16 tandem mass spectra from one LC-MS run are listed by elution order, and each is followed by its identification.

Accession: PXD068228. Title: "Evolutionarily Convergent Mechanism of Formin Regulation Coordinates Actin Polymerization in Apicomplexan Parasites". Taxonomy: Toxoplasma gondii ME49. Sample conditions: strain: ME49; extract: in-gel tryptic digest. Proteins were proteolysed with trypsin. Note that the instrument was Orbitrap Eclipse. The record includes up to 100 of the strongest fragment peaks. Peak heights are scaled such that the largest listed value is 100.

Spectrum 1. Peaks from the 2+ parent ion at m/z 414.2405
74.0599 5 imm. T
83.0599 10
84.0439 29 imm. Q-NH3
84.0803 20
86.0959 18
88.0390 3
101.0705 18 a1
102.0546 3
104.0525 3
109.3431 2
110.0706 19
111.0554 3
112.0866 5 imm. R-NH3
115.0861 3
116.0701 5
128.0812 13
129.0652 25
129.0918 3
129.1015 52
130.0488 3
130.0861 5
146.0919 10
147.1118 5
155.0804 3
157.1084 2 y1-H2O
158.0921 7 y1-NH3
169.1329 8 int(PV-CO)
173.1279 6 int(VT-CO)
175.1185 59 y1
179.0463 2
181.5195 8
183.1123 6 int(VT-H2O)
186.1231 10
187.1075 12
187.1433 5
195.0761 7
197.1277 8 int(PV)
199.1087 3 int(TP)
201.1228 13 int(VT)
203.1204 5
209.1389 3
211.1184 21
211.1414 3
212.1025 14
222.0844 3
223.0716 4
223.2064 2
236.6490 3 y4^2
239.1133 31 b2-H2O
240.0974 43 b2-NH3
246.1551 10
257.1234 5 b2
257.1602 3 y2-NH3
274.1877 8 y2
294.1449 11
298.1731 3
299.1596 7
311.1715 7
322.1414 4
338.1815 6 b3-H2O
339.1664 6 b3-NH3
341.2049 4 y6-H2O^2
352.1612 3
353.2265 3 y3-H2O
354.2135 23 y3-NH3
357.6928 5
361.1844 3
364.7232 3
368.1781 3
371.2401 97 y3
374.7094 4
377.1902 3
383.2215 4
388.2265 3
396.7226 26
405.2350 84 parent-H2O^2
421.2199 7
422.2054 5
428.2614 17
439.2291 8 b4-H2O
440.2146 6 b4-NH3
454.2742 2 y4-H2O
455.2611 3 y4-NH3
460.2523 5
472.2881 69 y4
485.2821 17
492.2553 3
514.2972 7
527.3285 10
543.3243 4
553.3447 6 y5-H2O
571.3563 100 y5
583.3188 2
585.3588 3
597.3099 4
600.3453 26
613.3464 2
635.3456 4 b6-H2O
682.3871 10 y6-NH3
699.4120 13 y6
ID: QQVTPVR (secure)
Share of listed intensity explained: 58%
Precursor neutral mass: 826.466 Da
Residues the ladder does not order: none

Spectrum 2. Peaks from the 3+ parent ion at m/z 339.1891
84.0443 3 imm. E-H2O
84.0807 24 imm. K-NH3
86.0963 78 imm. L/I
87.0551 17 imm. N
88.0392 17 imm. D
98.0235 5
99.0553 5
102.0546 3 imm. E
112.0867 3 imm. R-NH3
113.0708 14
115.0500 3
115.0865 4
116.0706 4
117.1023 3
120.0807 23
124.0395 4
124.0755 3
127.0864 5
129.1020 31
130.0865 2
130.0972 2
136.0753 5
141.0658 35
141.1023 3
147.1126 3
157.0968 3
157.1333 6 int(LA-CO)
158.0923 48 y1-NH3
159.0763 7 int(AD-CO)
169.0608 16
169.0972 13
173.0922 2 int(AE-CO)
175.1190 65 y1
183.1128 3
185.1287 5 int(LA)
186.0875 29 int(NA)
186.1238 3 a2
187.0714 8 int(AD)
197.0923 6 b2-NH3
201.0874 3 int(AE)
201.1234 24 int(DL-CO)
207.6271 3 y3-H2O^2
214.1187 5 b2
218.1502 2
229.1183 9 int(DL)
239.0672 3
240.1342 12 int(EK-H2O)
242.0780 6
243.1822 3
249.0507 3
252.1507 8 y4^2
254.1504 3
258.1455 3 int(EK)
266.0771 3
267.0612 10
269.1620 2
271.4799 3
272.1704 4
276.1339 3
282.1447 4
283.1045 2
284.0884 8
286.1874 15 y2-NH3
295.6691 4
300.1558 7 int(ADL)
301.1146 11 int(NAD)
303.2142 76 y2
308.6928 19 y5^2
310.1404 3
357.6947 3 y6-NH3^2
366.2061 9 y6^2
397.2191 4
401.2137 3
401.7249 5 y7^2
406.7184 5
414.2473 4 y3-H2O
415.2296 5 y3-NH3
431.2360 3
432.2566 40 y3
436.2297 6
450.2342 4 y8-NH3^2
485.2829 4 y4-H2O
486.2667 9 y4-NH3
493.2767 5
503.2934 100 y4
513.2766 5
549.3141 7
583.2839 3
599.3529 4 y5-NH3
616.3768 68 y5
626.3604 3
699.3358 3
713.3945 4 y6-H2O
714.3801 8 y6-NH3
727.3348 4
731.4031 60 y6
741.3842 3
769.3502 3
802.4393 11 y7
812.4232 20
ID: VNADLAEKR (secure)
Share of listed intensity explained: 72%
Precursor neutral mass: 1014.545 Da
Residues the ladder does not order: V1-N2

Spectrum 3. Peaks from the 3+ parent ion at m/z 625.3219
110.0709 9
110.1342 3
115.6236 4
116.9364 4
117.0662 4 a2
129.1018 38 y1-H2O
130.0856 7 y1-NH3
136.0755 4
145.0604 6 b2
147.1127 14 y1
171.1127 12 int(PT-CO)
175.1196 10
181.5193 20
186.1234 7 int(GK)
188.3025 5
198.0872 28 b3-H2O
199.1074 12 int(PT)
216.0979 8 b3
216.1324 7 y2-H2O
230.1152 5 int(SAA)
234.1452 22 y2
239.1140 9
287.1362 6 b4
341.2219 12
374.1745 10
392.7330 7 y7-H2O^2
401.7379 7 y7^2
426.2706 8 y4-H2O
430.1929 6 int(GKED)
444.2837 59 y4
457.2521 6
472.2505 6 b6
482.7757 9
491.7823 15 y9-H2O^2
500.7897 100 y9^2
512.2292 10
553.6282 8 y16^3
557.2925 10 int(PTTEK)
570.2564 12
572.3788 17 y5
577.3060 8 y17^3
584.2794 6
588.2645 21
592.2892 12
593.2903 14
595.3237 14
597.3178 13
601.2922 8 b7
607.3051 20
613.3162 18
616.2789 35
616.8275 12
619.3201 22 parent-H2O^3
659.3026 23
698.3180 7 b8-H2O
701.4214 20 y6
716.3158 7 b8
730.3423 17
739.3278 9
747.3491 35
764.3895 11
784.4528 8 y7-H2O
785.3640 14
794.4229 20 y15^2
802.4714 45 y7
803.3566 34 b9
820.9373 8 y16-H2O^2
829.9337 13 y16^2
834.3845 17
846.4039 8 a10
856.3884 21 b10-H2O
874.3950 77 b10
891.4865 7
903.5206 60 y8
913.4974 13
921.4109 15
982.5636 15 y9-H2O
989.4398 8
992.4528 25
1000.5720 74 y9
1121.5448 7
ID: GSAAGKEDSAPTTEKPLSK (secure)
Share of listed intensity explained: 64%
Precursor neutral mass: 1872.944 Da
Residues the ladder does not order: G1-S2, G5-K6, P16-L17

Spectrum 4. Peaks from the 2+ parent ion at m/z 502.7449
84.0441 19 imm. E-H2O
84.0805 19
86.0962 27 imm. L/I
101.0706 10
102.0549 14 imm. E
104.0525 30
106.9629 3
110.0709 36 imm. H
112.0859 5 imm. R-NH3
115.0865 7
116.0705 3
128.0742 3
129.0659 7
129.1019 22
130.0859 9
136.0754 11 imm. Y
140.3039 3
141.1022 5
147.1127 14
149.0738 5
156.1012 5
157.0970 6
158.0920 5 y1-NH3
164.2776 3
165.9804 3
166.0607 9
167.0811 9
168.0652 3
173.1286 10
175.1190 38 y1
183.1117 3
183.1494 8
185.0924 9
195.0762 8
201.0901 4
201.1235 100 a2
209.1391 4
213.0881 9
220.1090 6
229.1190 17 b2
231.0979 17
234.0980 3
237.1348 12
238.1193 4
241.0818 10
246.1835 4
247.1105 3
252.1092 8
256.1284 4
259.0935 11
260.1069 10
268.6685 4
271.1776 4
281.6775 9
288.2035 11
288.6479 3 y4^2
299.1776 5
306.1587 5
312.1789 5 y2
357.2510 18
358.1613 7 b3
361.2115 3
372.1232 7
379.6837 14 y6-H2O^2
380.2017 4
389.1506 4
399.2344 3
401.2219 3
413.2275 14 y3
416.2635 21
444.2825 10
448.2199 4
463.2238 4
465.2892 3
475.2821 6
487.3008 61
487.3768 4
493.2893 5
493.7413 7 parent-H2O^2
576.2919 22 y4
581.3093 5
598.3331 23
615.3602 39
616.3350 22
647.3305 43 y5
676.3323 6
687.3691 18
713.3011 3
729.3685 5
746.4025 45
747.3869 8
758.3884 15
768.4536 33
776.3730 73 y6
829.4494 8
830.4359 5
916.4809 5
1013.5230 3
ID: DIEAYTHR (secure)
Share of listed intensity explained: 38%
Precursor neutral mass: 1003.475 Da
Residues the ladder does not order: D1-I2
Probable co-eluting peptide: HNKIPSAAAGDSPIK [z=3] - 147.11 y1 | 252.11 b2 | 357.25 y3 | 444.28 y4 | 493.29 b4 | 616.34 y6 | 687.37 y7 | 829.45 y9 | 916.48 y10 | 1013.52 y11

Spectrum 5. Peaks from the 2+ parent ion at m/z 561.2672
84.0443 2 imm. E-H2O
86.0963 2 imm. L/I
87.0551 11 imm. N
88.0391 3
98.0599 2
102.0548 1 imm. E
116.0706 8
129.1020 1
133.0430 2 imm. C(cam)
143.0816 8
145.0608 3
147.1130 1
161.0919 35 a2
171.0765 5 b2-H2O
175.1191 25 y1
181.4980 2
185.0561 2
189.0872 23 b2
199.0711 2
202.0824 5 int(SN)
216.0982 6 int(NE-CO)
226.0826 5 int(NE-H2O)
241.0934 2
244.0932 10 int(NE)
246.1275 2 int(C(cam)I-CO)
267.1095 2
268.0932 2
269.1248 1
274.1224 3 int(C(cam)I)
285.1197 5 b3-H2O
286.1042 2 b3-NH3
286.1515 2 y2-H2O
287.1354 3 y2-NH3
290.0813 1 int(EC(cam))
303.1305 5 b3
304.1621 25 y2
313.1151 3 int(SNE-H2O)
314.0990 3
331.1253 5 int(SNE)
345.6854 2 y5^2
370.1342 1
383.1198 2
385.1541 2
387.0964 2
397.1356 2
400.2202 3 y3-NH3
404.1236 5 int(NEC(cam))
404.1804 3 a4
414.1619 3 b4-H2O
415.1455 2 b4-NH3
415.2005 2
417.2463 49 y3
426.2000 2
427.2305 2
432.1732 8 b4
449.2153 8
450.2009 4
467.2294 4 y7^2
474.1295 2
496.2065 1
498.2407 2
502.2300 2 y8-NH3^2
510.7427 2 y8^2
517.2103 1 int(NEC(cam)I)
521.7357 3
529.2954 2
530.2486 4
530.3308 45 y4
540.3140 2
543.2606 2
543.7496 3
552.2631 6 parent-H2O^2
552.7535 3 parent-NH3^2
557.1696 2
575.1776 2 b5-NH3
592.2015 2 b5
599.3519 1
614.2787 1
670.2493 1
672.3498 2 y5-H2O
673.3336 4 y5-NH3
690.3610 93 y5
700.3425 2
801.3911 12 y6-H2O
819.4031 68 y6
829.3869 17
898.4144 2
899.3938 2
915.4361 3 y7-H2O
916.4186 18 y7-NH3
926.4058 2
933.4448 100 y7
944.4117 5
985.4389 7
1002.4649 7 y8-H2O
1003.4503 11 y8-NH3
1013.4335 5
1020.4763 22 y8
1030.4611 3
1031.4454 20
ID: TSNEC(cam)IIER (secure)
Share of listed intensity explained: 81%
Precursor neutral mass: 1120.520 Da
Residues the ladder does not order: none

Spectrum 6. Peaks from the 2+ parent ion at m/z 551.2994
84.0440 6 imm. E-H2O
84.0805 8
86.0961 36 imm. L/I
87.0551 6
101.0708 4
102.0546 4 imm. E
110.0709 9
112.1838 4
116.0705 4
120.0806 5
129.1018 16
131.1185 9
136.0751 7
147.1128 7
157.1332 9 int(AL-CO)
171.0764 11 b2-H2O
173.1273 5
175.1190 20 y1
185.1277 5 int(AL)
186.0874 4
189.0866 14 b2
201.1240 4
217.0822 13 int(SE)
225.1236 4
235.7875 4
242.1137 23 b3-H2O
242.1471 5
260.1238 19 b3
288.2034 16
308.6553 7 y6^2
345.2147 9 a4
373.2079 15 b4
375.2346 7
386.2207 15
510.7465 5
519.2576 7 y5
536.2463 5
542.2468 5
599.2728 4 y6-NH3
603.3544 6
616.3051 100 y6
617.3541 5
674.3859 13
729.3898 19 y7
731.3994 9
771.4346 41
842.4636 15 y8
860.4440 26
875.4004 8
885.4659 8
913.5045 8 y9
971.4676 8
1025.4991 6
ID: STALLPGASER (secure)
Share of listed intensity explained: 54%
Precursor neutral mass: 1100.584 Da
Residues the ladder does not order: S1-T2, G7-E10

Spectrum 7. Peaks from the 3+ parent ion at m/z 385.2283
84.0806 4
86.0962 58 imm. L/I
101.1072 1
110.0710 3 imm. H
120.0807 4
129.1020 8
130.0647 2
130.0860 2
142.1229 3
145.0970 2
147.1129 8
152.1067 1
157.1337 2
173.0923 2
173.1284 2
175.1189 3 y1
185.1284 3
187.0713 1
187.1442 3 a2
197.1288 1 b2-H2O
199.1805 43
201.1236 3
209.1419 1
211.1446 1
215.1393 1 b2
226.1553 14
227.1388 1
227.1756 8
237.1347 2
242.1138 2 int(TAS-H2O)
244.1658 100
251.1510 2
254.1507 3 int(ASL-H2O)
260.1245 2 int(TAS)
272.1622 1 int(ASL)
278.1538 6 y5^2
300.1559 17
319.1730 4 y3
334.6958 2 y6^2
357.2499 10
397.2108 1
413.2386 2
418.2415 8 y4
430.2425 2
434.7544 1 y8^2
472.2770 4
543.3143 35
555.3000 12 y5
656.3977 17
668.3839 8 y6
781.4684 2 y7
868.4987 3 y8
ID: LTASLLHVGSR (secure)
Share of listed intensity explained: 28%
Precursor neutral mass: 1152.663 Da
Residues the ladder does not order: L1-T2, G9-S10
Probable co-eluting peptide: LLADIPK [z=2] - 147.11 y1 | 227.18 b2 | 244.17 y2 | 357.25 y3 | 413.24 b4 | 472.28 y4 | 543.31 y5 | 656.40 y6

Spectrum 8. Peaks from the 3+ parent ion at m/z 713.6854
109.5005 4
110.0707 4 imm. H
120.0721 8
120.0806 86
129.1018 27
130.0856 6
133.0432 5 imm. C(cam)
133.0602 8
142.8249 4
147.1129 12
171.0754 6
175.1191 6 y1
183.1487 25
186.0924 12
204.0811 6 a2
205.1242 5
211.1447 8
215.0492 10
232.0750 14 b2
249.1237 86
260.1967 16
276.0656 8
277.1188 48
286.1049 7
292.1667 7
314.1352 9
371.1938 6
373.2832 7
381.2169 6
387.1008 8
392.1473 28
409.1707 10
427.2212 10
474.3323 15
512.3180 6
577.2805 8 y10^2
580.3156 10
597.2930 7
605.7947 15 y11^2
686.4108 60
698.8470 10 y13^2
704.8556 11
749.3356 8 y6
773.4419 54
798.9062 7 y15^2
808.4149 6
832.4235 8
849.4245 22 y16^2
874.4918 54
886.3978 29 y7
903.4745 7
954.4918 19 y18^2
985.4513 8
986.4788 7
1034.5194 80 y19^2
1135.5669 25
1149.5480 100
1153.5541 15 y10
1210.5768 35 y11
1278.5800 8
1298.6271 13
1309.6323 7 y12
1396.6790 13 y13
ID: AC(cam)PITSLSVGPAVHAQSC(cam)QR (secure)
Share of listed intensity explained: 26%
Precursor neutral mass: 2138.034 Da
Residues the ladder does not order: P3-I4, S6-L7, P11-V13, A15-Q19
Probable co-eluting peptide: FEDC(cam)TSPDTIIK [z=2] - 147.11 y1 | 260.20 y2 | 277.12 b2 | 373.28 y3 | 392.15 b3 | 474.33 y4 | 686.41 y6 | 773.44 y7 | 874.49 y8 | 1149.55 y10

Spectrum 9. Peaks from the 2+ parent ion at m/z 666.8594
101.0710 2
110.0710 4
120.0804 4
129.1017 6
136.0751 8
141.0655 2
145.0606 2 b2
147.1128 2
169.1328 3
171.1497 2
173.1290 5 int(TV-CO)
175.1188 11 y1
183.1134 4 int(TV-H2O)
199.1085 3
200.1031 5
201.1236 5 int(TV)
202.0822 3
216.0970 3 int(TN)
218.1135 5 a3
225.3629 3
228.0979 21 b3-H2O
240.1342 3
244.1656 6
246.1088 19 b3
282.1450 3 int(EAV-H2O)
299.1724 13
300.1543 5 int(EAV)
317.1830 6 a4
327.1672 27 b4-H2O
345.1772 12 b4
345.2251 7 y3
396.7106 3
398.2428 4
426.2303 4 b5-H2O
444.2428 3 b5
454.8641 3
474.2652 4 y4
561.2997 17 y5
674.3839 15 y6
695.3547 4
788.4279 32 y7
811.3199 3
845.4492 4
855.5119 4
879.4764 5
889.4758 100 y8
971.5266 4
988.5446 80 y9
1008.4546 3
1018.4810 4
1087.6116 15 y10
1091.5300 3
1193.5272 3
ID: SGTVVTNLSEAVR (secure)
Share of listed intensity explained: 78%
Precursor neutral mass: 1331.704 Da
Residues the ladder does not order: S1-G2, A11-V12

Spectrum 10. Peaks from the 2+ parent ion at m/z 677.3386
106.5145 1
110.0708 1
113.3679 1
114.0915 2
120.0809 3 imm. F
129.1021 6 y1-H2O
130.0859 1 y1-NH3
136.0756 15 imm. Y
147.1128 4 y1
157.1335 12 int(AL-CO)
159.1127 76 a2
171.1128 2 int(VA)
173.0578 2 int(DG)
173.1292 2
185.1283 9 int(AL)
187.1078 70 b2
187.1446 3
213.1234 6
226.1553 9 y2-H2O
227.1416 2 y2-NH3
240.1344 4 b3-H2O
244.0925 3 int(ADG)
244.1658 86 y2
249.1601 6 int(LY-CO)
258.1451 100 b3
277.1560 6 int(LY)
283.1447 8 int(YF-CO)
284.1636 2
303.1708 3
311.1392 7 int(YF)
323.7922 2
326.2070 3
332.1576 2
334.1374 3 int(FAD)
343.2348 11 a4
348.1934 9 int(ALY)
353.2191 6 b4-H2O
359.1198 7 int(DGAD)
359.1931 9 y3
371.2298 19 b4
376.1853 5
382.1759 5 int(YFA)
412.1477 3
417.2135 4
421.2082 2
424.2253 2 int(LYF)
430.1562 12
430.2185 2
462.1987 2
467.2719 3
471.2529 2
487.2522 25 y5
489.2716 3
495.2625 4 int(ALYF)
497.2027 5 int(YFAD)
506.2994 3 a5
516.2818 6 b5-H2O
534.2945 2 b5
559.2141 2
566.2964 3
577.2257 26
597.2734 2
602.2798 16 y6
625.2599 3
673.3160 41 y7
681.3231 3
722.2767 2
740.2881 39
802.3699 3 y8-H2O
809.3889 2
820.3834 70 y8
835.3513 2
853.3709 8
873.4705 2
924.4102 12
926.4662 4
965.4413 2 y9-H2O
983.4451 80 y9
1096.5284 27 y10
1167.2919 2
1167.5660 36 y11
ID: SVALYFADGADPK (secure)
Share of listed intensity explained: 82%
Precursor neutral mass: 1352.663 Da
Residues the ladder does not order: S1-V2, G9-A10

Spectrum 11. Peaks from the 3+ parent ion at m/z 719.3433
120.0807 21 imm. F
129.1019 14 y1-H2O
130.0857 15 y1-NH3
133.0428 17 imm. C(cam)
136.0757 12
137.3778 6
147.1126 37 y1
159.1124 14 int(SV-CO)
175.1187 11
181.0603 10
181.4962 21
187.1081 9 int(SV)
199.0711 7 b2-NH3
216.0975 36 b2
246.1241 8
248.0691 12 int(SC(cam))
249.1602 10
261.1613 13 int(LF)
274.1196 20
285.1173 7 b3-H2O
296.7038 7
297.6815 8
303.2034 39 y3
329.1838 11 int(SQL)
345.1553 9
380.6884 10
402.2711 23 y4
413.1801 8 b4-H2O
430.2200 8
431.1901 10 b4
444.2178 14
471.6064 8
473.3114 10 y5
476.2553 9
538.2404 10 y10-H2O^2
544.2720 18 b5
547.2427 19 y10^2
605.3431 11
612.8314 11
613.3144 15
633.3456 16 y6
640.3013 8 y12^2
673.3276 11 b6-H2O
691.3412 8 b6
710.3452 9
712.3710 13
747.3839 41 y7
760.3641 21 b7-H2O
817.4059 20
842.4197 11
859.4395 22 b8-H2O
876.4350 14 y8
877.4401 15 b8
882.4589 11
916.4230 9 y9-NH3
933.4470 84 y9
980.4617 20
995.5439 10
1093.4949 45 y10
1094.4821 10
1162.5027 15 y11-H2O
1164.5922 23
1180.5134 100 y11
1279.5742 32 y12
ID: SQSQLFSVVSC(cam)GENC(cam)AVGVK (secure)
Share of listed intensity explained: 70%
Precursor neutral mass: 2155.008 Da
Residues the ladder does not order: S1-Q2, S3-Q4, S7-V8, G18-V19

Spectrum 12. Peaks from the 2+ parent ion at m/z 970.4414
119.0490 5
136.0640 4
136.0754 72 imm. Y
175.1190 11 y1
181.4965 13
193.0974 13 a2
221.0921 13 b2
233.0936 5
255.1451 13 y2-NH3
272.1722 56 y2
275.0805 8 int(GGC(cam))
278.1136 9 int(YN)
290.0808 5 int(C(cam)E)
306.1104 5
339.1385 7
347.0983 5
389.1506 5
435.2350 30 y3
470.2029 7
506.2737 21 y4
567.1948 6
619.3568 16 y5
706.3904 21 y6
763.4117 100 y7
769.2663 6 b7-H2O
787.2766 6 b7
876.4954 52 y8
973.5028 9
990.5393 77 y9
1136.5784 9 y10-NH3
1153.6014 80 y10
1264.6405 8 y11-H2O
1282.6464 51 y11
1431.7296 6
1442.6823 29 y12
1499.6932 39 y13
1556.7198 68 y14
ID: YGYGGC(cam)EYNLGSLAYPR (secure)
Share of listed intensity explained: 91%
Precursor neutral mass: 1938.868 Da
Residues the ladder does not order: Y1-G2

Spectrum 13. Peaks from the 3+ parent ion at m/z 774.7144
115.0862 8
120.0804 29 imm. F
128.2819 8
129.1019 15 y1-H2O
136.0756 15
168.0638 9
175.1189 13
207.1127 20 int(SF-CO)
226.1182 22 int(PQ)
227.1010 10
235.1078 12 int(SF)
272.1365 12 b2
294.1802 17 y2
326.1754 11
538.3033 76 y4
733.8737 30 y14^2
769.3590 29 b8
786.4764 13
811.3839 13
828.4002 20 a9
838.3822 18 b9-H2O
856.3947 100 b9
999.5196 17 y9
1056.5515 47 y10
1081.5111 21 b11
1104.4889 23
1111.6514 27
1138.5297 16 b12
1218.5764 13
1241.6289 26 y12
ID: RDPQGGSASPQGQGGGSFLPFFK (probable)
Share of listed intensity explained: 76%
Precursor neutral mass: 2321.121 Da
Residues the ladder does not order: R1-D2, P3-A8, P10-Q11, G15-L19, P20-F21, F22-K23

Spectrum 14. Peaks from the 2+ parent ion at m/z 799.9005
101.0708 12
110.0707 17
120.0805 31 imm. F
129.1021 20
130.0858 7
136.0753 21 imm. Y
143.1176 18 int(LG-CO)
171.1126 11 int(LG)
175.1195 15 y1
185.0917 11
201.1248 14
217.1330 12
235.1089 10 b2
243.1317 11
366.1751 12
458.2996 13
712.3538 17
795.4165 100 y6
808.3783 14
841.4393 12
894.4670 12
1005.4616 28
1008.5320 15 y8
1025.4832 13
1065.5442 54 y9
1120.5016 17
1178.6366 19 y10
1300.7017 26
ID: FSGELGNVPYVFNR (secure)
Share of listed intensity explained: 52%
Precursor neutral mass: 1597.786 Da
Residues the ladder does not order: F1-S2, G3-E4, N7-V8, P9-N13

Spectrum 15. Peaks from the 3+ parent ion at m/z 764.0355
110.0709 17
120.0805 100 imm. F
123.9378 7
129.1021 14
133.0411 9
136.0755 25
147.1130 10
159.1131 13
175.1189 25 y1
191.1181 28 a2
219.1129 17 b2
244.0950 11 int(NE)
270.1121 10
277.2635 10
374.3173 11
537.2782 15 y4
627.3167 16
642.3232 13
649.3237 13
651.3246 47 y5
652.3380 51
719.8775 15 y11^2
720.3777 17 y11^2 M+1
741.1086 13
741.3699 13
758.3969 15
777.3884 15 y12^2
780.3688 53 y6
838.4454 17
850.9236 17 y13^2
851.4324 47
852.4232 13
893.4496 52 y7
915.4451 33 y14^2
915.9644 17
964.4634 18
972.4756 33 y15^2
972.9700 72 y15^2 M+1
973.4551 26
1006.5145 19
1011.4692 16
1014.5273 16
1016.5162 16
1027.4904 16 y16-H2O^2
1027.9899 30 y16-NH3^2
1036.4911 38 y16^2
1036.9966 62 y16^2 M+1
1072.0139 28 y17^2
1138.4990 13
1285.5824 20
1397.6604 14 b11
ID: FAQNEFDREFLLENTFNR (secure)
Share of listed intensity explained: 60%
Precursor neutral mass: 2289.085 Da
Residues the ladder does not order: R8-L11, T15-N17

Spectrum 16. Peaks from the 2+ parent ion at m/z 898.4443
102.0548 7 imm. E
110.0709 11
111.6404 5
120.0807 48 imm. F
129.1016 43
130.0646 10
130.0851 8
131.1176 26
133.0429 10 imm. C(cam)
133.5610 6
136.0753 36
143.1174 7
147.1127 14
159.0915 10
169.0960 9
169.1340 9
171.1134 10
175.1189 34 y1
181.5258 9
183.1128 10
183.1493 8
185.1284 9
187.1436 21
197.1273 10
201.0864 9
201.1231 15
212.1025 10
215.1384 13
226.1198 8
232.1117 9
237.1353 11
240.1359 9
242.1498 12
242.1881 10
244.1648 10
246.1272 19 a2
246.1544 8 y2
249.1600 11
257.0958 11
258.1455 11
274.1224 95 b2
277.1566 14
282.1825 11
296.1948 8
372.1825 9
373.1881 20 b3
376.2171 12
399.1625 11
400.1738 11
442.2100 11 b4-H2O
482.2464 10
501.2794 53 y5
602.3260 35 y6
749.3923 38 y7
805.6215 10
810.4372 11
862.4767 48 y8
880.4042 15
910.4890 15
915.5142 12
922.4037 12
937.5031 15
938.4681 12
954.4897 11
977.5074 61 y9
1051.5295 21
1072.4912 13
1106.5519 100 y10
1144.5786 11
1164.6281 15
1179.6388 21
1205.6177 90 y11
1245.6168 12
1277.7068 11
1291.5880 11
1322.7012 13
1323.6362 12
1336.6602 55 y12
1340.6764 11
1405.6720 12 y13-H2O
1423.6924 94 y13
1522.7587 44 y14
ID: LC(cam)VSMVEDLFTPSAAR (secure)
Share of listed intensity explained: 53%
Precursor neutral mass: 1794.874 Da
Residues the ladder does not order: L1-C2, P12-A14